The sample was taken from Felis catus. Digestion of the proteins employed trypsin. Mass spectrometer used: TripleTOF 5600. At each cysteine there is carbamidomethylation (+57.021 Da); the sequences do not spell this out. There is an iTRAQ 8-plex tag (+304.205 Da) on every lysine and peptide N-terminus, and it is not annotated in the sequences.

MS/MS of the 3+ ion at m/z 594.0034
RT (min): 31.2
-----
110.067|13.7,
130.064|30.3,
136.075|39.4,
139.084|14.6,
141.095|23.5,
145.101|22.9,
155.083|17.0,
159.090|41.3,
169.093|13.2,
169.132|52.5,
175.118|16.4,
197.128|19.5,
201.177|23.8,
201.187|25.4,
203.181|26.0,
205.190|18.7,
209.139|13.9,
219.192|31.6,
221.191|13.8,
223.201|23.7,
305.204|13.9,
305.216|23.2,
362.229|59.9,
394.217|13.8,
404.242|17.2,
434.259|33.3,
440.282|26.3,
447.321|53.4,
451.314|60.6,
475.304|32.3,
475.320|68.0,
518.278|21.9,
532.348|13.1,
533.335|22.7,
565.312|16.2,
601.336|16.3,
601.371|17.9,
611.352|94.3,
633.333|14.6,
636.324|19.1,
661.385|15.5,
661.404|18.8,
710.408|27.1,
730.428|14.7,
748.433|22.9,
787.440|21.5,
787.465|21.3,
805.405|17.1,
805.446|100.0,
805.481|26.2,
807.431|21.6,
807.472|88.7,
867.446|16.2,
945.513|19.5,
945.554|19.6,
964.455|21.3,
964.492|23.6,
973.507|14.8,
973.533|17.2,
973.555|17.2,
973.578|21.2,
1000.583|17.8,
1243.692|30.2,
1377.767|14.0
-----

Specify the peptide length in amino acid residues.
11 residues in total.

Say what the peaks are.
y1+ = 451.31; y2+ = 611.35; y3+ = 710.41; y4+ = 807.47; y4++ = 404.24; b1+ = 362.23; b2+ = 475.32; b3+ = 661.40; b4+ = 748.43; b5+ = 805.45; b7+ = 973.53; b4-H2O+ = 730.43; b5-H2O+ = 787.44; a2+ = 447.32; a7+ = 945.55; int(GP) = 155.08; int(PV-CO) = 169.13; int(PV) = 197.13; imm(W) = 159.09

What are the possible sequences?
GIWSGPAPVCK
Probability correct: 0.99

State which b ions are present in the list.
b1, b2, b3, b4, b5 and b7.